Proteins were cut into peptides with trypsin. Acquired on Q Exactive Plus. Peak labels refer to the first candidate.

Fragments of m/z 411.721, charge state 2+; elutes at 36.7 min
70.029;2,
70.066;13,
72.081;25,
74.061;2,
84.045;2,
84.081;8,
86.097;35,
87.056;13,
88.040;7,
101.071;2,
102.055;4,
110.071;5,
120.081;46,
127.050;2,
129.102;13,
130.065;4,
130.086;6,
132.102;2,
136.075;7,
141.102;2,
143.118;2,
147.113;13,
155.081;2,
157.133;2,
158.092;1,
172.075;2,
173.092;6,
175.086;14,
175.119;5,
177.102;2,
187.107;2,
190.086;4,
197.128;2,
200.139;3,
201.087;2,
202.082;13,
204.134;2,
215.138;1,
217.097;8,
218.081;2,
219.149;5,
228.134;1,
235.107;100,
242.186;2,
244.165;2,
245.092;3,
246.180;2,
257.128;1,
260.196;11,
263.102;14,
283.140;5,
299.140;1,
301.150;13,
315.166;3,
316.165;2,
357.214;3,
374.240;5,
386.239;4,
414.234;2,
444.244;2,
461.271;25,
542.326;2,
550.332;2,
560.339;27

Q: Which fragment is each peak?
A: 72.081 [imm. V]; 84.081 [imm. K-NH3]; 86.097 [imm. L/I]; 87.056 [imm. N]; 88.040 [a1]; 120.081 [imm. F]; 129.102 [y1-H2O]; 130.086 [y1-NH3]; 147.113 [y1]; 187.107 [internal-VS]; 200.139 [internal-NL-CO]; 202.082 [internal-SN]; 228.134 [internal-NL]; 235.107 [a2]; 242.186 [y2-H2O]; 245.092 [b2-H2O]; 260.196 [y2]; 263.102 [b2]; 283.140 [internal-VSN-H2O]; 301.150 [internal-VSN]; 315.166 [internal-SNL]; 357.214 [y3-NH3]; 374.240 [y3]; 414.234 [internal-VSNL]; 444.244 [y4-NH3]; 461.271 [y4]; 542.326 [y5-H2O]; 560.339 [y5]

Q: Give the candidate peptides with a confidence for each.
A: DFVSNLK, probability 0.99

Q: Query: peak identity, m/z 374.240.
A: The ion at m/z 374.240 is y3, corresponding to the last 3 residues (NLK), charge 1+.